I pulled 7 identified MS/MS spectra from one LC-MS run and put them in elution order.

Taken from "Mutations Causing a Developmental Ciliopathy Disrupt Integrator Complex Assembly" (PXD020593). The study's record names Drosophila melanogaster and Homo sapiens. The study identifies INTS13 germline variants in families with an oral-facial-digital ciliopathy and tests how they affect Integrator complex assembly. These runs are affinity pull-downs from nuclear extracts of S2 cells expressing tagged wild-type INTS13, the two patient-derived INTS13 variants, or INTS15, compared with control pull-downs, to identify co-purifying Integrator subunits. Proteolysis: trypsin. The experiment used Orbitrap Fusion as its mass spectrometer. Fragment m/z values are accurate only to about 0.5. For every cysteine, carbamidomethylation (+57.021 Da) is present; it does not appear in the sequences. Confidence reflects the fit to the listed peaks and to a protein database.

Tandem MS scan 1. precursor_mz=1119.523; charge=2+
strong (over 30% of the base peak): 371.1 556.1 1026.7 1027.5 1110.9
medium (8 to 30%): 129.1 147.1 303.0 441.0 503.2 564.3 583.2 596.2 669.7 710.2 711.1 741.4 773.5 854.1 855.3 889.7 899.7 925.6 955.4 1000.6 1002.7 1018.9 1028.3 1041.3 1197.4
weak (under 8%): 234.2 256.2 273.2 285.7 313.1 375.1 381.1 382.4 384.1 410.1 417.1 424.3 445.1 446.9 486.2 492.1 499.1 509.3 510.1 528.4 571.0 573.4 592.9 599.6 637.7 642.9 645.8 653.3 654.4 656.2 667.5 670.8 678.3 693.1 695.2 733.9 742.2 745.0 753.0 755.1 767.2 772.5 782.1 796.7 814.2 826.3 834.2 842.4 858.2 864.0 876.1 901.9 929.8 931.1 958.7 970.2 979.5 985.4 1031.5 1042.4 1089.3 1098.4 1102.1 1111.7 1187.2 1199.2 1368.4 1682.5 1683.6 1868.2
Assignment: GKPSADGGATGAAGNATGSGGSQFSK
Confidence in the match: very high
Competing matches: none
Annotated peaks:
y1	147.1
y2	234.2
y3	381.1
y4	509.3
y7	710.2
y9	854.1
y10	955.4
y13	1197.4
y21++	899.7
b5	441.0
b6	556.1
b9	741.4
b10	842.4
b12	970.2
b13	1041.3
b14	1098.4
b24++	1002.7
y1-H2O	129.1
y4-NH3	492.1
a10	814.2
y5 or b7-NH3	596.2
y24++ or y11	1026.7
y7 isotope	711.1
y9 isotope	855.3
b13 isotope	1042.4

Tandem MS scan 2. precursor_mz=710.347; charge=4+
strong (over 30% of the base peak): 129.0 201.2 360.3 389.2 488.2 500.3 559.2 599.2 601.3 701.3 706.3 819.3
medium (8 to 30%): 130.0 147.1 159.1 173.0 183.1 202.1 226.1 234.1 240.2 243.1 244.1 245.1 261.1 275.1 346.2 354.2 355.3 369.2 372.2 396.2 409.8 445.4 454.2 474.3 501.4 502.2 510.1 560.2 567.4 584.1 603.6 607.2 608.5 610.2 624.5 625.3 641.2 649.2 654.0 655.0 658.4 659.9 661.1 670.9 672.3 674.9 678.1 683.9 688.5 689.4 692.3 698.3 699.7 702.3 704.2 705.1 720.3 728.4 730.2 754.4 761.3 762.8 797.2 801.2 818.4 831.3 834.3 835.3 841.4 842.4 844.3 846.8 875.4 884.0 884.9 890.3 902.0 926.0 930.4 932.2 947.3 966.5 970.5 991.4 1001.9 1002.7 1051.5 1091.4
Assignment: QKTEHIVAEDDEEQDTELEVPQKK
Confidence in the match: very high
Competing matches: none
Annotated peaks:
y1	147.1
y2	275.1
y4	500.3
y5	599.2
y6	728.4
y7	841.4
y8	970.5
y14++	844.3
y15++	902.0
y16++	966.5
y17++	1001.9
y18++	1051.5
y18+++	701.3
b6++	369.2
b12++	698.3
b13++	762.8
b6-NH3	720.3
b7-NH3	819.3
b2++ or y1-H2O	129.0
y4 isotope	501.4
y7 isotope	842.4

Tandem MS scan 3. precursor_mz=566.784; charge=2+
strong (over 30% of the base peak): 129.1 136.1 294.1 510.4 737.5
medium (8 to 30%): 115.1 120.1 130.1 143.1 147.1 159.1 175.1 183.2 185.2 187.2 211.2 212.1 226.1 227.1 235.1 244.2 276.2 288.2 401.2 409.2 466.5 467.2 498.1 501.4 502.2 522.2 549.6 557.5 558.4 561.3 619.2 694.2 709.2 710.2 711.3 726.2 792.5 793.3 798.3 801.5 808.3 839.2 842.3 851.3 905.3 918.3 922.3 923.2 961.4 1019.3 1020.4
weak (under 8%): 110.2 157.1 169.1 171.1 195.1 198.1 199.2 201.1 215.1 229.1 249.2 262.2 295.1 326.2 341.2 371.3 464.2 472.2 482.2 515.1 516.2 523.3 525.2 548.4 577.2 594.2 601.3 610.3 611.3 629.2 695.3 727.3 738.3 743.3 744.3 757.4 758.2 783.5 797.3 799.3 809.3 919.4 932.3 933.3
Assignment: IPNNGDLDFK
Confidence in the match: very high
Competing matches: none
Annotated peaks:
y1	147.1
y2	294.1
y3	409.2
y4	522.2
y6	694.2
y7	808.3
y8	922.3
y9	1019.3
y9++	510.4
b2	211.2
b6	611.3
b8	839.2
y1-H2O	129.1
y2-H2O	276.2
y5-H2O	619.2
y8-NH3	905.3
b6-NH3	594.2
a2	183.2
Imm-F	120.1
y7 isotope	809.3
y8 isotope	923.2
y9 isotope	1020.4

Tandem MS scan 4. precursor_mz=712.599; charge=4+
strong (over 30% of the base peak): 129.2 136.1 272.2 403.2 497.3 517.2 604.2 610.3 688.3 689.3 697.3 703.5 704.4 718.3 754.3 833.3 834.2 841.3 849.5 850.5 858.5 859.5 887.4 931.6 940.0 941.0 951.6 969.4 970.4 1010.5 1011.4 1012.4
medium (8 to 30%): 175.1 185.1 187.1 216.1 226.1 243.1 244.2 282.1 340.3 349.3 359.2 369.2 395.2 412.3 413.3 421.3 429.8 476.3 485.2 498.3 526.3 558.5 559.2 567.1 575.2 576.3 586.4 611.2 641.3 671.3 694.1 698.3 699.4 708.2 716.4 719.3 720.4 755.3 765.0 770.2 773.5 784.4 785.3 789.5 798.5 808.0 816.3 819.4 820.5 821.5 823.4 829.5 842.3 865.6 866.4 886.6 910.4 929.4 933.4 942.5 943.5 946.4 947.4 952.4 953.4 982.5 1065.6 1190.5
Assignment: RPNEISGSQYGLNKLDEIDNSNMPR
Confidence in the match: very high
Competing matches: none
Annotated peaks:
y1	175.1
y2	272.2
y3	403.2
y4	517.2
y5	604.2
y6	718.3
y7	833.3
y8	946.4
y10	1190.5
y12++	716.4
y13++	773.5
y15++	858.5
y16++	940.0
b4	497.3
b5	610.3
b6	697.3
b6++	349.3
b7	754.3
b8	841.3
b8++	421.3
b9	969.4
b9++	485.2
b15++	829.5
b16++	887.4
b17++	951.6
b19++	1065.6
y7-NH3	816.3
y8-NH3	929.4
b8-H2O	823.4
a2	226.1
Imm-Y	136.1
b4 isotope	498.3
b5 isotope	611.2
y6 isotope	719.3
b7 isotope	755.3
y7 isotope	834.2
b8 isotope	842.3
b9 isotope	970.4

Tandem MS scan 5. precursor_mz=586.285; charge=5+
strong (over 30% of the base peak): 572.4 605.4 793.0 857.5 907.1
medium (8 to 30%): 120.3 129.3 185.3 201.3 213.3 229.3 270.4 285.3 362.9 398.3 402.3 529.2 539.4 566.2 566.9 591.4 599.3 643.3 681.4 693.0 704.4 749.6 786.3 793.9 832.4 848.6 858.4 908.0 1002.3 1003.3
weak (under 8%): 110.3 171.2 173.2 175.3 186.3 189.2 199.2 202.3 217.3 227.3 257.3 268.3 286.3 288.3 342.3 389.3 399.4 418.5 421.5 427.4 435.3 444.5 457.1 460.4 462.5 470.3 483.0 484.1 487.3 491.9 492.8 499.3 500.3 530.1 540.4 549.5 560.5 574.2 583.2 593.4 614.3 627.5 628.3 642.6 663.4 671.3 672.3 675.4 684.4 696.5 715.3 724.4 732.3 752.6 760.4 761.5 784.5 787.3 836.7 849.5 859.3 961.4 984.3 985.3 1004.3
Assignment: FHLTDGDTDIVESLMRDEEGKHNLR
Confidence in the match: very high
Competing matches: none
Annotated peaks:
y1	175.3
y2	288.3
y3	402.3
y4	539.4
y6	724.4
y6++	362.9
y11++	693.0
y12++	749.6
y13++	793.0
y13+++	529.2
y14++	857.5
y14+++	572.4
y15++	907.1
y15+++	605.4
y17+++	681.4
b2	285.3
b3	398.3
b4	499.3
b5	614.3
b6	671.3
b7	786.3
b9	1002.3
y14-H2O++	848.6
a2	257.3
y4++ or y2-H2O	270.4
Imm-F	120.3
b3 isotope	399.4
y4 isotope	540.4
b7 isotope	787.3
b9 isotope	1003.3

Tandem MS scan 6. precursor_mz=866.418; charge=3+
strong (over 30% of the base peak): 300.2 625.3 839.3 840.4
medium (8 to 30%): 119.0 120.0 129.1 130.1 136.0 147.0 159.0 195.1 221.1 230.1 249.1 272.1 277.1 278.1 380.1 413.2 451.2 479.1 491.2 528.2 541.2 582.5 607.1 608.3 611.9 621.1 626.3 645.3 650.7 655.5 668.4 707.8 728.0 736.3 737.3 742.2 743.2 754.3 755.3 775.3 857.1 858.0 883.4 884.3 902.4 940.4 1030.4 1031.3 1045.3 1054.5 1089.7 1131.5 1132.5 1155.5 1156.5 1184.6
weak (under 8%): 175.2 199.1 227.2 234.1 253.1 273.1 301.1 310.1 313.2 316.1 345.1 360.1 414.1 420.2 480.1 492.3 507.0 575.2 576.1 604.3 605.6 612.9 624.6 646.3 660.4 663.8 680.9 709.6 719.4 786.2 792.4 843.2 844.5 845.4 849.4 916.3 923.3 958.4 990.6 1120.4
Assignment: TQDCLGDRYMLLTFEEPPANVK
Confidence in the match: very high
Competing matches: none
Annotated peaks:
y1	147.0
y3	360.1
y5	528.2
y6	625.3
y6++	313.2
y7	754.3
y8	883.4
y9	1030.4
y10	1131.5
y17++	990.6
y20++	1184.6
b2	230.1
b3	345.1
y1-H2O	129.1
y4-H2O	413.2
y6-NH3	608.3
b11-H2O++	668.4
b13-H2O++	775.3
Imm-F	120.0
Imm-Y	136.0
y6 isotope	626.3
y7 isotope	755.3
y8 isotope	884.3
y9 isotope	1031.3
y10 isotope	1132.5

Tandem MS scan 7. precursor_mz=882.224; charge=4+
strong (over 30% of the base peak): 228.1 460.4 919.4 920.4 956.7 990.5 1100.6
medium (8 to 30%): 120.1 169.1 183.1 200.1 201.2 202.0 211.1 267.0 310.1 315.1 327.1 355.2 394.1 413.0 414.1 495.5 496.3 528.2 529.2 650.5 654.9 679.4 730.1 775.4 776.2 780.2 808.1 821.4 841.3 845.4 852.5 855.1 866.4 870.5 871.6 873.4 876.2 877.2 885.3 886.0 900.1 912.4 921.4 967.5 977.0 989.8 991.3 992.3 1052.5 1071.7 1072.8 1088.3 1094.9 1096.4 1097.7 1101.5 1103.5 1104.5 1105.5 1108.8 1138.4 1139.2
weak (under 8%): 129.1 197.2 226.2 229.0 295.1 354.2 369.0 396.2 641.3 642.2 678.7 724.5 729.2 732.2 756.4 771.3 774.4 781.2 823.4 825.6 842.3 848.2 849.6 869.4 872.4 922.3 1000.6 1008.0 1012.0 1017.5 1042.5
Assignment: INSGSTVNVVVQLEREDEVTGPVIAPFFPQKR
Confidence in the match: very high
Competing matches: none
Annotated peaks:
y4	528.2
y7	919.4
y7++	460.4
y8	990.5
y9	1103.5
y11++	650.5
y25+++	956.7
y30+++	1100.6
b2	228.1
b3	315.1
b9	872.4
y3-NH3	414.1
b7-NH3	642.2
a2	200.1
a11	1042.5
b11-H2O or y28+++	1052.5
Imm-F	120.1
y7 isotope	920.4
y8 isotope	991.3